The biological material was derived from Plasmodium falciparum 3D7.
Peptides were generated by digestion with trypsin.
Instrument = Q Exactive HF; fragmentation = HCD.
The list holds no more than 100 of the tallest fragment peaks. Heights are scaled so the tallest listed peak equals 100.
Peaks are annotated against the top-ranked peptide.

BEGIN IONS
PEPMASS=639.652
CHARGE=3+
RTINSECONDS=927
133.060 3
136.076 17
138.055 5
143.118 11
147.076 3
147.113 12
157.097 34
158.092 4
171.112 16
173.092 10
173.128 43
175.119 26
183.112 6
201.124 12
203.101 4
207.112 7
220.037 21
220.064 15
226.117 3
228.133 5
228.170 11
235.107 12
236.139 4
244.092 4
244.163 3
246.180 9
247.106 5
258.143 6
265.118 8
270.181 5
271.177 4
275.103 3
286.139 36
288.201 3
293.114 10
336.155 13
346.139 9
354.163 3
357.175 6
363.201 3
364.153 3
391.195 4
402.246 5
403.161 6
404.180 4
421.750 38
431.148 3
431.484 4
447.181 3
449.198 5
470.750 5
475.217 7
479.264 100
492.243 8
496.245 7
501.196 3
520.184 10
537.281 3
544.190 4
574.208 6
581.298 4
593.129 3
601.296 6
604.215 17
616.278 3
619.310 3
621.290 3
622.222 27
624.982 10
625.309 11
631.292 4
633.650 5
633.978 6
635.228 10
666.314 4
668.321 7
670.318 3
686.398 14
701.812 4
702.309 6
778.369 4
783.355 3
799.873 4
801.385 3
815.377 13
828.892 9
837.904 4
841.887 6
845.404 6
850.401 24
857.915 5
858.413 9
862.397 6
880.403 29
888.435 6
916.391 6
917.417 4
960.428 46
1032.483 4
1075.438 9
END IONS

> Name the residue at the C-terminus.
Arginine, written R.

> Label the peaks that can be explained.
y1 +R: 175.119
y2 +I: 288.201
y3 +N: 402.246
y6 +GNI: 686.398
y7++ +R: 421.750
y8++ +D: 479.264
y10++ +ED: 601.296
b2 +TV: 201.124
b7: 845.404
b8 +D: 960.428
b9 +D: 1075.438
b10++ +R: 616.278
b12++ +GN: 701.812
b14++ +IN: 815.377
y1-NH3: 158.092
y2-NH3: 271.177
y8-NH3++: 470.750
y13-NH3++: 799.873
y14-NH3++: 850.401
b2-H2O: 183.112
a2: 173.128
p-H2O+++: 633.650
p-NH3+++: 633.978
b12++ M+1: 702.309

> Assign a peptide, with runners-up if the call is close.
TVTEREEDDRGNINIR
Confidence: 99%
Competing matches: none in contention